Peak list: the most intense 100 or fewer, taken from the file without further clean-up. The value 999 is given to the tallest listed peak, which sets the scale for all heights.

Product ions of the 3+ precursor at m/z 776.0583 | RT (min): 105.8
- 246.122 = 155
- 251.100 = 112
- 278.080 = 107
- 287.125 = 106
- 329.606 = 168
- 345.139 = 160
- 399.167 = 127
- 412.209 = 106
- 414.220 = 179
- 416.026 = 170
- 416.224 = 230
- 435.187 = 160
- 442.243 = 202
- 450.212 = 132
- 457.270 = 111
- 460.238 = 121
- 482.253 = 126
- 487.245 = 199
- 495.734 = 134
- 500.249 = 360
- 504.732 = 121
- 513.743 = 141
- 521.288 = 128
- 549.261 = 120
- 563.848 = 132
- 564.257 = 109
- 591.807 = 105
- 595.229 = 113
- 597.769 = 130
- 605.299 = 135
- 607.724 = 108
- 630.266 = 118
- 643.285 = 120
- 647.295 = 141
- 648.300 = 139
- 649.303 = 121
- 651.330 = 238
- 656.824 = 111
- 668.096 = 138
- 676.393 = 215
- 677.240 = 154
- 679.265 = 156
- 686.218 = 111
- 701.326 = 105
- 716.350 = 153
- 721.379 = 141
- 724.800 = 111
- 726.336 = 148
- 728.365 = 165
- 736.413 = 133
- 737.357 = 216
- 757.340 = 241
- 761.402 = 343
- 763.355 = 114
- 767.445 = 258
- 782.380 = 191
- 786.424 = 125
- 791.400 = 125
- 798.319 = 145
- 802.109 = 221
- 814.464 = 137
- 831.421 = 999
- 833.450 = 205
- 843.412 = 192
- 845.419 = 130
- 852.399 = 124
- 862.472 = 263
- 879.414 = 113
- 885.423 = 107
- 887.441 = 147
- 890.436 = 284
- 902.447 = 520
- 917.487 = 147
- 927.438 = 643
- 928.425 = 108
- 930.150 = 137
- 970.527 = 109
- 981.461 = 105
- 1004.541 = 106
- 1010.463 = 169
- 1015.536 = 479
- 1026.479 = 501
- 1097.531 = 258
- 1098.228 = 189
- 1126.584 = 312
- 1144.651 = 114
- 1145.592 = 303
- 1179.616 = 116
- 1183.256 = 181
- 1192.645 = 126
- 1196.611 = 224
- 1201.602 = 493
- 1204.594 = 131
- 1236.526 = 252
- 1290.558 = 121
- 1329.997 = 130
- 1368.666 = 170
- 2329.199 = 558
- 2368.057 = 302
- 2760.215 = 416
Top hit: GFKDTSQYVVGELAALENEQK (90%)
PTMs: none
Precursor error: +1.8 ppm
Bonds covered: 7 of 20
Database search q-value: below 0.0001
Organism: Homo sapiens
Precursor neutral mass: 2325.153 Da
Explained peaks: y7+ (831.421) | y8+ (902.447) | b9+ (1026.479) | y11+ (1201.602) | y9+ (1015.536) | y4-H2O+ (500.249) | y10-H2O+ (1126.584) | y5+ (647.295) | b9++ (513.743) | b9-H2O++ (504.732) | b5+ (549.261) | y5-NH3+ (630.266) | y8-NH3+ (885.423)

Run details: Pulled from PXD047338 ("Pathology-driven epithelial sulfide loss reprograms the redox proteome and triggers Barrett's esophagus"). The specimen is from Homo sapiens. Recorded for this sample: material: esophageal biopsy. The peptides come from proteins digested with trypsin. For these measurements the instrument was timsTOF Pro 2.